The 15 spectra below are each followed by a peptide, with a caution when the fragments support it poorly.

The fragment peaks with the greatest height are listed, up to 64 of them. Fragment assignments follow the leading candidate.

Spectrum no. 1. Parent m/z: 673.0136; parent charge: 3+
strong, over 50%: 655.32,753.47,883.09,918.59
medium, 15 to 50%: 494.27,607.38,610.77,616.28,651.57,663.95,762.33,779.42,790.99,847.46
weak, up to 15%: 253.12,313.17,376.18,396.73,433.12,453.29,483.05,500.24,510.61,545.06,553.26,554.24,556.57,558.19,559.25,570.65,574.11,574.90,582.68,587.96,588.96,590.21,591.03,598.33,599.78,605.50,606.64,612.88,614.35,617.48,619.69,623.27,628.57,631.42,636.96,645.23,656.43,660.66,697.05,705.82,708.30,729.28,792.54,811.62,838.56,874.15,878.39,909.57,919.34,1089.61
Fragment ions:
y2 +AY 253.12
y5 +GLA 494.27
y6 +L 607.38
y7 +T 708.30
y8 +A 779.42
b4 645.23
b5 +F 792.54
b8(2+) +LDS 554.24
b9(2+) +M 619.69
b10(2+) +A 655.32
b11(2+) +T 705.82
b12(2+) +L 762.33
b13(2+) +G 790.99
b14(2+) +L 847.46
b15(2+) +A 883.09
b16(2+) +A 918.59
b8-18 1089.61
b9-18(2+) 610.77
b12-18(2+) 753.47
b15-18(2+) 874.15
b16-18(2+) 909.57
Peptide matches: {"(+229.16)-LAAC(+57.02)FLDSMATLGLAAY": 0.90}
Calculated mass: 2016.0263 Da
Matched intensity: 57%
Bonds covered: 11 of 16
Termini: one end was not made by the enzyme
Order taken from the database: L1-C4, L6-S8

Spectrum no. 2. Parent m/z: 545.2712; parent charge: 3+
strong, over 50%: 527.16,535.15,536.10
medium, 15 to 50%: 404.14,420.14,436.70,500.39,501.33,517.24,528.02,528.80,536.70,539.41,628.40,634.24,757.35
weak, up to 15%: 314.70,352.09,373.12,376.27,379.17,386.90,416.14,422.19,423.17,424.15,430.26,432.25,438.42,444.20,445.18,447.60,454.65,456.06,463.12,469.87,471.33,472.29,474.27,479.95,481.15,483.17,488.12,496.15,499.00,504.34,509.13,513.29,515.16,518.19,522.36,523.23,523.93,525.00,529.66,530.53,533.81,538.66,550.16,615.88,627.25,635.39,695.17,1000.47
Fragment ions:
y3 +DNR 404.14
y4 +M 535.15
y5 +V 634.24
b2 +(+229.16)-AD 416.14
b4 +IV 628.40
b5 +E 757.35
b6(2+) +N(+0.98) 436.70
b7 +Q 1000.47
b7(2+) 500.39
b8(2+) +V 550.16
b9(2+) +M 615.88
y7-18(2+) 430.26
precursor-18(3+) 539.41
y5 13C 635.39
Peptide matches: {"(+229.16)-ADIVEN(+0.98)QVMDNR": 0.90, "(+229.16)-ADIVENQ(+0.98)VMDNR": 0.10}
The doubt is over which residue is modified.
Calculated mass: 1632.7980 Da
Matched intensity: 28%
Bonds covered: 7 of 11
Order taken from the database: A1-D2, I3-V4, D10-R12

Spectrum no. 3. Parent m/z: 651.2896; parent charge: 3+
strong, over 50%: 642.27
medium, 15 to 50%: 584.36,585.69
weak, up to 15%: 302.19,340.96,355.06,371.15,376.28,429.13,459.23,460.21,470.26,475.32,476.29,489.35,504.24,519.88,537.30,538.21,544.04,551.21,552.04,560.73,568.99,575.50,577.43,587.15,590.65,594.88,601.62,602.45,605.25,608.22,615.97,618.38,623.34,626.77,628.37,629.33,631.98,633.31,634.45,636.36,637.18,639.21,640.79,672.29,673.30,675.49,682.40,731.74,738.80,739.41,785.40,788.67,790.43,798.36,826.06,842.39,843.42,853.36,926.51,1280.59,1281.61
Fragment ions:
y2 +PW 302.19
y6 672.29
y7 +I 785.40
b7(2+) 519.88
b8(2+) +E 584.36
b9 +I 1280.59
b9(2+) 640.79
b13(2+) 826.06
y4-18 470.26
y6 13C 673.30
b9 13C 1281.61
Peptide matches: {"(+229.16)-TMDEM(+15.99)GQEIPSDAPW": 0.45, "(+229.16)-TM(+15.99)DEMGQEIPSDAPW": 0.40}
The doubt is over which residue is modified.
Protein: Amine oxidase [flavin-containing] B (Maob, P19643)
Species: Rattus norvegicus

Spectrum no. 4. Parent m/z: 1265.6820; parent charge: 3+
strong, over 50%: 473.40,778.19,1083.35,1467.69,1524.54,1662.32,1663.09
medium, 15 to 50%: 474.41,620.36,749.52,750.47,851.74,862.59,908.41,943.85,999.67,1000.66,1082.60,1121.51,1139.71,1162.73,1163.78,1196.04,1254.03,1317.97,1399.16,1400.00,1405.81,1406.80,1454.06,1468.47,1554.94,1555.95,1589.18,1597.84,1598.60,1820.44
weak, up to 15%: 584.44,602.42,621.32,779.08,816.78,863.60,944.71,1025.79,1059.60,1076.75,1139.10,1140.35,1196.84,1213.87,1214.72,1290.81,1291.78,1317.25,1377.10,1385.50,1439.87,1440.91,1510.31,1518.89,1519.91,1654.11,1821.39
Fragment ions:
y2 +PK(+229.16) 473.40
y3 +E 602.42
y4 +F 749.52
y5 +I 862.59
y6 +H 999.67
y7 +Y 1162.73
y8 +Q 1290.81
y9 +D 1405.81
y10 +L 1518.89
y11(2+) +I 816.78
y16(2+) 1121.51
b4 620.36
b6 +K(+229.16)V 1076.75
b9 +TYV 1439.87
b10 +D 1554.94
b10(2+) 778.19
b11(2+) +F 851.74
b12(2+) +L 908.41
b13(2+) +A 943.85
b15(2+) +YD 1082.60
b16(2+) +I 1139.10
b17(2+) +L 1196.04
b19(2+) +DQ 1317.25
b20(2+) +Y 1399.16
b21(2+) +H 1467.69
b24(2+) +IFE 1662.32
y3-18 584.44
y2 13C 474.41
b4 13C 621.32
y4 13C 750.47
y5 13C 863.60
y6 13C 1000.66
y7 13C 1163.78
y8 13C 1291.78
y9 13C 1406.80
b9 13C 1440.91
y10 13C 1519.91
b10 13C 1555.95
Peptide matches: {"(+229.16)-FAGDK(+229.16)VTYVDFLAYDILDQYHIFEPK(+229.16)": 0.99}
Calculated mass: 3794.0216 Da
Matched intensity: 58%
Bonds covered: 17 of 25
Termini: one end was not made by the enzyme
Order taken from the database: F1-D4, K5-V6, T7-V9, Y14-D15, P25-K26

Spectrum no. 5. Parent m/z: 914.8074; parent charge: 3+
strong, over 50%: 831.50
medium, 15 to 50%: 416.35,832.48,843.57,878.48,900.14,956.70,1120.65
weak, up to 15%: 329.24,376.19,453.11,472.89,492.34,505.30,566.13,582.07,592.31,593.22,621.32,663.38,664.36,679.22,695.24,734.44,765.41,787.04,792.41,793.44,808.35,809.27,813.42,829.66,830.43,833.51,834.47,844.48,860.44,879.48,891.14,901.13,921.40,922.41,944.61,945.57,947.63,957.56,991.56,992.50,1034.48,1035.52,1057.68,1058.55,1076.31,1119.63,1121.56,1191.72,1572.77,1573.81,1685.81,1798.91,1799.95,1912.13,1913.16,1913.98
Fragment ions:
y1 +K(+229.16) 376.19
y2 +E 505.30
y3 +S 592.31
y4 +A 663.38
y5 +A 734.44
y6 +P 831.50
y6(2+) 416.35
y7 +I 944.61
y7(2+) 472.89
y8 +L 1057.68
b1 +(+229.16)-V 329.24
b2 +Y 492.34
b3 +E 621.32
b5 +GS 765.41
b6 +I 878.48
b7 +L 991.56
b8 +E 1120.65
b9 +A 1191.72
b12 +DC(+47.98)D 1572.77
b12(2+) 787.04
b13 +I 1685.81
b13(2+) 843.57
b14 +L 1798.91
b14(2+) 900.14
b15 +I 1912.13
b15(2+) 956.70
b18(2+) +PAA 1076.31
b14-18(2+) 891.14
y3 13C 593.22
y4 13C 664.36
y6 13C 832.48
b6 13C 879.48
y7 13C 945.57
b7 13C 992.50
y8 13C 1058.55
b8 13C 1121.56
b12 13C 1573.81
b14 13C 1799.95
b15 13C 1913.16
Peptide matches: {"(+229.16)-VYEGSILEADC(+47.98)DILIPAASEK(+229.16)": 0.80}

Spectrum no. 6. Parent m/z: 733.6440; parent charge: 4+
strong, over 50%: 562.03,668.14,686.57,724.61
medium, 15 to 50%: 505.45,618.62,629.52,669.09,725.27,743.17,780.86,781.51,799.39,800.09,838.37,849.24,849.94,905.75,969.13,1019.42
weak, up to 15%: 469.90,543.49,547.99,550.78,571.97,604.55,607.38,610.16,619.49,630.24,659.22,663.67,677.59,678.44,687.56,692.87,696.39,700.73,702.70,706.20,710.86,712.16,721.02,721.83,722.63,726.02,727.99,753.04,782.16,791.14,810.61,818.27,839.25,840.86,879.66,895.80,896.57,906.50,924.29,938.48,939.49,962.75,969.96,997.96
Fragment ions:
y10 938.48
y10(2+) 469.90
y11(2+) +F 543.49
y12(2+) +G 571.97
y13(2+) +N(+0.98) 629.52
y14(2+) +N 686.57
y15(2+) +L 743.17
y16(2+) +L 799.39
y17(2+) +V 849.24
y18(2+) +I 905.75
y20(2+) +NI 1019.42
b8(2+) 505.45
b9(2+) +I 562.03
b10(2+) +I 618.62
b11(2+) +V 668.14
b12(2+) +L 724.61
b13(2+) +L 780.86
b14(2+) +N 838.37
b16(2+) +N(+0.98)G 924.29
y10 13C 939.49
Peptide matches: {"(+229.16)-DHGGSIVNIIVLLNN(+0.98)GFPTAAHSGAAR": 0.70, "(+229.16)-DHGGSIVNIIVLLN(+0.98)NGFPTAAHSGAAR": 0.10}
The doubt is over which residue is modified.
Protein: Peroxisomal trans-2-enoyl-CoA reductase (Pecr, Q9WVK3)
Species: Rattus norvegicus

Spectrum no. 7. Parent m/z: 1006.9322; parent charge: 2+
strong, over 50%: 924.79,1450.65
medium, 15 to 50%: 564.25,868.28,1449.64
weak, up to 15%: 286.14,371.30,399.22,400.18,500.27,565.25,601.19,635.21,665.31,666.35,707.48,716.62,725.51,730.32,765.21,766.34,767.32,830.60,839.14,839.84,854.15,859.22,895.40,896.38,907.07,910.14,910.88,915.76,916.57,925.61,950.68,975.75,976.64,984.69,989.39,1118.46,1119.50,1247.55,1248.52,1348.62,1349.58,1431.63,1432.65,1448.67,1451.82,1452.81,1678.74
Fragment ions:
y5 564.25
y6 +T 665.31
b6 1118.46
b7 +E 1247.55
b8 +T 1348.62
b9 +T 1449.64
b9-18 1431.63
a4 767.32
y5 13C 565.25
y6 13C 666.35
b9-18 13C 1432.65
Peptide matches: {"(+229.16)-FEEC(+57.02)C(+57.02)YETTPMGIF": 0.90}
Calculated mass: 2011.8569 Da
Matched intensity: 27%
Bonds covered: 4 of 13
Protein: Vitamin D-binding protein (Gc, P04276)
Species: Rattus norvegicus
Termini: one end was not made by the enzyme
Order taken from the database: F1-Y6, P10-F14

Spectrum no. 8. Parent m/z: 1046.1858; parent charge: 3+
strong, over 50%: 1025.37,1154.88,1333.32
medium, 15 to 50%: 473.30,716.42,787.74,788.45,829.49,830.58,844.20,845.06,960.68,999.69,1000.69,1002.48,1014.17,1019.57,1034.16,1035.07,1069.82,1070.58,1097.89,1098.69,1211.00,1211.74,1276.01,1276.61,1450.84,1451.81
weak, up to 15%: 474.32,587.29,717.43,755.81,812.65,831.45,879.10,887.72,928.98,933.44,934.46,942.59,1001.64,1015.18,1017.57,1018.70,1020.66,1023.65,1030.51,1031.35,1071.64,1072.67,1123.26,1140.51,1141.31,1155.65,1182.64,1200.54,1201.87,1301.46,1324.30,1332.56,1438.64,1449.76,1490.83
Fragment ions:
y2 +PK(+229.16) 473.30
y3 +N 587.29
y4 +E 716.42
y5 +L 829.49
y6 +I 942.59
y7 +G 999.69
y8 +A 1070.58
y11 +SYE 1449.76
b6 933.44
b15(2+) 1034.16
b17(2+) +AG 1097.89
b18(2+) +I 1154.88
b19(2+) +L 1211.00
b20(2+) +E 1276.01
b21(2+) +N 1332.56
y9-17 1182.64
b13-18(2+) 879.10
y2 13C 474.32
y7 13C 1000.69
y8 13C 1071.64
Peptide matches: {"(+229.16)-SPWSMDEN(+0.98)LM(+15.99)HISYEAGILENPK(+229.16)": 0.75, "(+229.16)-SPWSM(+15.99)DEN(+0.98)LMHISYEAGILENPK(+229.16)": 0.20}
The doubt is over which residue is modified.
Protein: Argininosuccinate synthase (Ass1, P09034)
Species: Rattus norvegicus

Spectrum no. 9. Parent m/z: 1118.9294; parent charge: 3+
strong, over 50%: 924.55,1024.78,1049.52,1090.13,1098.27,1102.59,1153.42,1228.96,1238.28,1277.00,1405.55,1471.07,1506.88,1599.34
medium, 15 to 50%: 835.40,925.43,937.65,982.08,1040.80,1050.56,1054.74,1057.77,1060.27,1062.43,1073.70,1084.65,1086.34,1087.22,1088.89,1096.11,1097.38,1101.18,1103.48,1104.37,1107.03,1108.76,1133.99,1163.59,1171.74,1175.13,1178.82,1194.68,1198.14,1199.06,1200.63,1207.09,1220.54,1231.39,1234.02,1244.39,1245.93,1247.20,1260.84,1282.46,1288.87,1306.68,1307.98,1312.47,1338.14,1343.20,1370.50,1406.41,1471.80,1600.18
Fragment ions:
y7 835.40
y9 +TI 1049.52
y12 +AAD 1306.68
y15(2+) +ALK(+229.16) 924.55
y16(2+) +D 982.08
y20(2+) 1220.54
y25(2+) 1471.07
b15(2+) 1024.78
b16(2+) +A 1060.27
b18(2+) +AD 1153.42
b21(2+) +TIG 1288.87
b22(2+) +Y 1370.50
y9 13C 1050.56
Peptide matches: {"(+229.16)-IAPSFAVESMEDALK(+229.16)AADTIGYPVMIR with an M+1 precursor": 0.60}

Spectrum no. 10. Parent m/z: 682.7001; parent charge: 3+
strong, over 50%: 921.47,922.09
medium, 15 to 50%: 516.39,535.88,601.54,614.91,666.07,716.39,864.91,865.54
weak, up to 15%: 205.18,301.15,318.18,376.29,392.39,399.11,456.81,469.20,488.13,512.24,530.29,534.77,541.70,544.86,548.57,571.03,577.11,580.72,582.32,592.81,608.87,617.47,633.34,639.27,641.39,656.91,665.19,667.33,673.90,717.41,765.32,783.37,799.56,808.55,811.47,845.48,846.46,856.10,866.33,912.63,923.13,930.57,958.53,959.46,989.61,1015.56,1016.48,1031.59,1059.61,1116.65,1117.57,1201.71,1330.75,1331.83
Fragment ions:
y1 +W 205.18
y2 +I 318.18
y6 716.39
y7 +E 845.48
y8 +L 958.53
y9 +G 1015.56
y10 +T 1116.65
b1 +(+229.16)-A 301.15
b3 +PA 469.20
b4 +L 582.32
b7 +GGS 783.37
b8 +F 930.57
b9 +T 1031.59
b9(2+) 516.39
b10(2+) +G 544.86
b11 +L 1201.71
b11(2+) 601.54
b12 +E 1330.75
b12(2+) 666.07
b15(2+) +PMG 808.55
b16(2+) +L 864.91
b17(2+) +I 921.47
b10-18(2+) 535.88
b12-18(2+) 656.91
b15-18(2+) 799.56
b16-18(2+) 856.10
b17-18(2+) or b8-18 912.63
y6 13C 717.41
y7 13C 846.46
y8 13C 959.46
y9 13C 1016.48
y10 13C 1117.57
b12 13C 1331.83
Peptide matches: {"(+229.16)-APALGGSFTGLEPMGLIW": 0.90}
Calculated mass: 2045.0859 Da
Matched intensity: 61%
Bonds covered: 12 of 17
Termini: one end was not made by the enzyme
Order taken from the database: P2-A3, G5-S7, P13-G15

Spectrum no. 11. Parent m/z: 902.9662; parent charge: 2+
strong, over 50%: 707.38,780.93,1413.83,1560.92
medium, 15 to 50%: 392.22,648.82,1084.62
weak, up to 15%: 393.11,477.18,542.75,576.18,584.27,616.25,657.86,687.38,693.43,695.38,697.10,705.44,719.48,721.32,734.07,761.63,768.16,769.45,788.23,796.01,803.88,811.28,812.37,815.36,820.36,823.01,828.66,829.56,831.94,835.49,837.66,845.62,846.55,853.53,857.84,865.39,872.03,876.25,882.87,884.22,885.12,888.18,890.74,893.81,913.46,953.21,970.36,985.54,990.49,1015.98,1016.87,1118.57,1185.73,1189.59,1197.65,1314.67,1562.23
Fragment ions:
y3 +FPE 392.22
y6 +TEV 721.32
y7 +V 820.36
y9 +GL 990.49
y10 +Q 1118.57
y11 +A 1189.59
b3 +(+229.16)-EAW 616.25
b4 +A 687.38
b5 +Q 815.36
b7 +GL 985.54
b8 +V 1084.62
b9 +T 1185.73
b10 +E 1314.67
b11 +V 1413.83
b12 +F 1560.92
y3 13C 393.11
Peptide matches: {"(+229.16)-EAWAQGLVTEVFPE": 0.99}
Calculated mass: 1803.9246 Da
Matched intensity: 45%
Bonds covered: 9 of 13
Termini: one end was not made by the enzyme
Order taken from the database: E1-W3, G6-L7, P13-E14

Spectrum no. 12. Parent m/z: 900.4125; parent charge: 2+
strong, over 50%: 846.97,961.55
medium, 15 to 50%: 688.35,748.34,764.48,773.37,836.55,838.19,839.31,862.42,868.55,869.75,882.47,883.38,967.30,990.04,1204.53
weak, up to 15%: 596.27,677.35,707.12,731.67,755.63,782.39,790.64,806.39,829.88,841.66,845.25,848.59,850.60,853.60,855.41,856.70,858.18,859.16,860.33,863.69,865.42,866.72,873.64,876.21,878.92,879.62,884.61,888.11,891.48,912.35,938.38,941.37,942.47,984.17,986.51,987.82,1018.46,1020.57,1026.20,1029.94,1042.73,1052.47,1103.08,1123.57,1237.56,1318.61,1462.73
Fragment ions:
y6 596.27
y7 +W 782.39
y8 +G 839.31
y9 +V 938.38
y10 +N 1052.47
y11 +A 1123.57
b4 677.35
b5 +A 748.34
b6 +N 862.42
b7 +V 961.55
b8 +G 1018.46
b9 +W 1204.53
b10 +N 1318.61
b12 +GS 1462.73
b6-17 845.25
precursor-18(2+) 891.48
Peptide matches: {"(+229.16)-DM(+15.99)NAANVGWNGSTFA": 0.99}
Calculated mass: 1798.8147 Da
Matched intensity: 30%
Bonds covered: 8 of 14
Termini: one end was not made by the enzyme
Order taken from the database: D1-A4, G11-S12, T13-A15

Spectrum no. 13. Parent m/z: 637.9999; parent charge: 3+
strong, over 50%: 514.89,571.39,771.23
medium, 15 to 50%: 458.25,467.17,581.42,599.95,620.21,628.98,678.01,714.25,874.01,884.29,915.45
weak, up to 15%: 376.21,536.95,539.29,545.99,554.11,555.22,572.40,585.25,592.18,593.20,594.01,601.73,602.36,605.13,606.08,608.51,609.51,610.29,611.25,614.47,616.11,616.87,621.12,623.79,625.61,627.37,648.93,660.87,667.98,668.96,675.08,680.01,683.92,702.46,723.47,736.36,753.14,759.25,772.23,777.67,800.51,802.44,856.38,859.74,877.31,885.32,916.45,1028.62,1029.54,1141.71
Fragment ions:
y4 467.17
y5 +S 554.11
y6 +C(+57.02) 714.25
y7 +G 771.23
y8 +I 884.29
b6 802.44
b7 +L 915.45
b7(2+) 458.25
b8 +L 1028.62
b8(2+) 514.89
b9 +I 1141.71
b9(2+) 571.39
b10(2+) +G 599.95
b12(2+) +C(+57.02)S 723.47
b14(2+) +PG 800.51
b15(2+) +F 874.01
y7-18 753.14
y5 13C 555.22
y7 13C 772.23
y8 13C 885.32
b7 13C 916.45
b8 13C 1029.54
Peptide matches: {"(+229.16)-LTFPGGLLIGC(+57.02)SPGFM(+15.99)": 0.90}
Calculated mass: 1910.9837 Da
Matched intensity: 64%
Bonds covered: 9 of 15
Protein: Electron transfer flavoprotein-ubiquinone oxidoreductase, mitochondrial (Etfdh, Q6UPE1)
Species: Rattus norvegicus
Termini: one end was not made by the enzyme
Order taken from the database: L1-G6, P13-G14

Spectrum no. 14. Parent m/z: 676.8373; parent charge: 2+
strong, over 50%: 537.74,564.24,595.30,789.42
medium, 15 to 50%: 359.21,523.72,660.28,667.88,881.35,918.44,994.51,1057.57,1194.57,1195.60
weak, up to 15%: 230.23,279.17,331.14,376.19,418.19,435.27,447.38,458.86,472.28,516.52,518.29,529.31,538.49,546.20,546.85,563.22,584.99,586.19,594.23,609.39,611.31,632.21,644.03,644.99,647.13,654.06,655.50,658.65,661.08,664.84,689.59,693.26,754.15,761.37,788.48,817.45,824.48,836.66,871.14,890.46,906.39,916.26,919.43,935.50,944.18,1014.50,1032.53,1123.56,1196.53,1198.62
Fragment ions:
y2 +PY 279.17
y3 +R 435.27
y4 +E 564.24
y5 +E 693.26
y6 +M 824.48
y7 +G 881.35
y8 +L 994.51
b1 +(+229.16)-E 359.21
b2 +L 472.28
b3 +G 529.31
b4 +M 660.28
b5 +E 789.42
b6 +E 918.44
b7(2+) +R 537.74
y3-17 418.19
y4-18 546.20
b7-17 1057.57
a1 331.14
a5 761.37
a6 890.46
precursor-18(2+) 667.88
b4 13C 661.08
b6 13C 919.43
Peptide matches: {"(+229.16)-ELGMEERPY": 0.99}
Calculated mass: 1351.6645 Da
Matched intensity: 64%
Bonds covered: 7 of 8
Protein: ADP-ribosylhydrolase ARH3 (Adprs, F7FP45)
Species: Rattus norvegicus
Termini: one end was not made by the enzyme
Order taken from the database: P8-Y9

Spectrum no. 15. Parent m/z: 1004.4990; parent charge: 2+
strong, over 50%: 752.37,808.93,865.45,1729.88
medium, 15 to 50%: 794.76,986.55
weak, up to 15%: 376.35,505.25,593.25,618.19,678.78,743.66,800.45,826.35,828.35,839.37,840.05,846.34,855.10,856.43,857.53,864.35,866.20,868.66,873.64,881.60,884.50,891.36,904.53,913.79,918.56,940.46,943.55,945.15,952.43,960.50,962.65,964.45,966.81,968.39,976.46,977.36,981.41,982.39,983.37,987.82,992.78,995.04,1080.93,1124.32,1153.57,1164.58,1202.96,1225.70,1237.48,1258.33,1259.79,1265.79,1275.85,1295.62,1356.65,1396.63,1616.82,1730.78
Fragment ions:
y4 505.25
b6 884.50
b9 +DPE 1225.70
b10 +M 1356.65
b12 +M(+15.99)L 1616.82
b13 +L 1729.88
b7-18 981.41
a6 856.43
b7-18 13C 982.39
b13 13C 1730.78
Peptide matches: {"(+229.16)-VVENNVDPEMM(+15.99)LLPY": 0.85}
Calculated mass: 2006.9896 Da
Matched intensity: 23%
Bonds covered: 6 of 14
Protein: Aldehyde oxidase 1 (Aox1, Q9Z0U5)
Species: Rattus norvegicus
Termini: one end was not made by the enzyme
Order taken from the database: V1-V6, D7-E9, P14-Y15

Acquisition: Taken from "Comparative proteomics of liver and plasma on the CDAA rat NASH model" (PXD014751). Sample species: Rattus norvegicus. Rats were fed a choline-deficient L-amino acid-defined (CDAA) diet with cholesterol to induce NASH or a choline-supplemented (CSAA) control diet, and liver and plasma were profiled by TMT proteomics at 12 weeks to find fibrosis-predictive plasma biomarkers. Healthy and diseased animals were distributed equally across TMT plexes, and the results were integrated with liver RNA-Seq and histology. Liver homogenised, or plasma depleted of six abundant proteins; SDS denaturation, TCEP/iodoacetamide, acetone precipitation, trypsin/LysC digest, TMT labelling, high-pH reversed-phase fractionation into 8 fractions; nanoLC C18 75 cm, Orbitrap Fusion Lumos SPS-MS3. Sample conditions: strain: Han Wistar (RjHan:WI); time: 12 weeks on diet; diet: CDAA and CSAA animals mixed in one TMT plex. The sample was digested using trypsin. For these measurements the instrument was Orbitrap Fusion Lumos and fragmentation was done by CID. Fragment m/z values are accurate only to about 0.5.